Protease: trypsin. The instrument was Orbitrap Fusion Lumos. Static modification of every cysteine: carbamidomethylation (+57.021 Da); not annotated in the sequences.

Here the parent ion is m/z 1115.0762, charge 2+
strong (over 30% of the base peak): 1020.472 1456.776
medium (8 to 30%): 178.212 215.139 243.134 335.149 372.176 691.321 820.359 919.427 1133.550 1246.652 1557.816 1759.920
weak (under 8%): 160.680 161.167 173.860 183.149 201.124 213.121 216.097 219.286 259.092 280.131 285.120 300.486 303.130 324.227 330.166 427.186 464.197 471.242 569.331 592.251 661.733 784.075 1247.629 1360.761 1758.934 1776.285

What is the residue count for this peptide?
Length: 19 residues.

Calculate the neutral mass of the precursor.
2228.138 Da. Working: subtract the proton mass 1.00728 from the m/z, then multiply by 2.

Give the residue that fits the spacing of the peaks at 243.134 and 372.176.
Gap 129.042: glutamate (E), residue mass 129.043.

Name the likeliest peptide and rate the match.
IEEVSNTPLLLTVEVQECR, confident

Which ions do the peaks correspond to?
1456.776  y12
1020.472  y8
372.176  b3
243.134  b2
1133.550  y9
820.359  y6
919.427  y7
1557.816  y13
335.149  y2
1246.652  y10
215.139  a2
691.321  y5
303.130  internal SNT
259.092  internal EE
1758.934  y15
464.197  y3
201.124  internal TV
330.166  internal TVE
324.227  internal PLL
592.251  y4
471.242  b4
216.097  internal NT
285.120  internal SNT-H2O

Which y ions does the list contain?
y2, y3, y4, y5, y6, y7, y8, y9, y10, y12, y13 and y15.

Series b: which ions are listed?
b2, b3 and b4.

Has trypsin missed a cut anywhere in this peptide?
Count: 0.